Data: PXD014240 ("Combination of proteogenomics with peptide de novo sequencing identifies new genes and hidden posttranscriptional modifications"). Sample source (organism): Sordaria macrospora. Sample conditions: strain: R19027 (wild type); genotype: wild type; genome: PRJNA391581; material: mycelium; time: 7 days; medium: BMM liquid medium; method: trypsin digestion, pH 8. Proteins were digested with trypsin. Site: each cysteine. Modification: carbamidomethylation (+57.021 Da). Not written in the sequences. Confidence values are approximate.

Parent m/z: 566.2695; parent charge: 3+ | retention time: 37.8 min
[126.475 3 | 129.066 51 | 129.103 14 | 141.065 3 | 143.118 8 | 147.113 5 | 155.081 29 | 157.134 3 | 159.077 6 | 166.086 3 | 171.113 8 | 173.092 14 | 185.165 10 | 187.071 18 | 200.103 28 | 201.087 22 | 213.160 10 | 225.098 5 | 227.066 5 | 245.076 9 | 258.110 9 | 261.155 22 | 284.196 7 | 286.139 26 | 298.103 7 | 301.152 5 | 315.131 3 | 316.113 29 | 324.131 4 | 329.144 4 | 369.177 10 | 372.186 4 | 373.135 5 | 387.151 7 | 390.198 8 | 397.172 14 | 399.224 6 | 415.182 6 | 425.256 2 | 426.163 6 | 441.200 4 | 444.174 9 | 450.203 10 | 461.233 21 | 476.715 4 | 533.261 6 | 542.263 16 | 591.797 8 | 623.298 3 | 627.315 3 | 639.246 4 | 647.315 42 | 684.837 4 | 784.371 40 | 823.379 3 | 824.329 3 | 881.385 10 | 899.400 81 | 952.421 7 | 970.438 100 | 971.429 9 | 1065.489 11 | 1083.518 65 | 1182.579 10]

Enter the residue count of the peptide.
Number of residues: 17.

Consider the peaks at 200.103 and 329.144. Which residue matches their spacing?
Gap of 129.041 observed, consistent with residue mass 129.043 for glutamate (E).

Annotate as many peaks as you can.
y1 +K 147.11, y3 +GG 261.16, y4 +E 390.20, y5 +A 461.23, y6 +W 647.32, y7 +H 784.37, y8 +N[+0.9840] 899.40, y8^2 450.20, y9 +A 970.44, y10 +L 1083.52, y10^2 542.26, y11 +V 1182.58, y11^2 591.80, y12^2 +A 627.32, b2 +AG 129.07, b3 +A 200.10, b4 +E 329.14, b5 +D 444.17, y1-H2O 129.10, y4-H2O 372.19, y8-H2O 881.39, y8-H2O^2 441.20, y9-H2O 952.42, y9-H2O^2 476.72, y10-H2O^2 533.26, b5-H2O 426.16, a4 301.15, internal AV-CO 143.12, internal DA-CO 159.08, internal AV 171.11, internal AE-CO 173.09, internal VL-CO 185.17, internal DA 187.07, internal AE 201.09, internal VL 213.16, internal ED-H2O 227.07, internal ED 245.08, internal GAE 258.11, internal AVL 284.20, internal DAV 286.14, internal AED-H2O 298.10, internal AEGG 315.13, internal AED 316.11, internal AN[+0.9840]H 324.13, internal GAED 373.14, internal AEDA 387.15, internal DAVL 399.22, internal EDAV 415.18

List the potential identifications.
AGAEDAVLAN[+0.9840]HWAEGGK
Assignment confidence: 99%

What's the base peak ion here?
The ion y9 gives the peak at m/z 970.438; it corresponds to the last 9 residues (ANHWAEGGK), charge 1+.

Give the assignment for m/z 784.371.
The ion observed at m/z 784.371 is y7. It represents the last 7 residues (HWAEGGK), charge 1+.

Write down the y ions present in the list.
y1, y3, y4, y5, y6, y7, y8, y9, y10, y11 and y12.